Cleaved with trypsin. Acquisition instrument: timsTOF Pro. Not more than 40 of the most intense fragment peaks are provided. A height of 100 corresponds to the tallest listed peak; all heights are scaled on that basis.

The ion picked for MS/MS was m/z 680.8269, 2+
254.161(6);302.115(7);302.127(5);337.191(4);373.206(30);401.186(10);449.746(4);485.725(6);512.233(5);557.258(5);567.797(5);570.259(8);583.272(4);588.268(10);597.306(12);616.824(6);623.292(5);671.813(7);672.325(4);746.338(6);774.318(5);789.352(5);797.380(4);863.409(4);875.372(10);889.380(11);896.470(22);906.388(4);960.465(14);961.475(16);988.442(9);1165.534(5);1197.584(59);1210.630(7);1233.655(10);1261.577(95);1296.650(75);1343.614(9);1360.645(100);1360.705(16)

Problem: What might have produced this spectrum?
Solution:
#1 VPGM(ox)PEM(ox)TLPEK - very high

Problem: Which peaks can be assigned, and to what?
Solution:
- internal-PGM(ox), 302.115
- y3, 373.206
- b4, 401.186
- internal-PEM(ox)TL, 588.268
- precursor-H2O++, 671.813
- precursor-NH3++, 672.325
- b7, 774.318
- y7, 863.409
- b8, 875.372
- y8-CH4SO, 896.470
- y8, 960.465
- y8 iso1, 961.475
- b9, 988.442
- y11-CH4SO, 1197.584
- y11, 1261.577
- precursor, 1360.645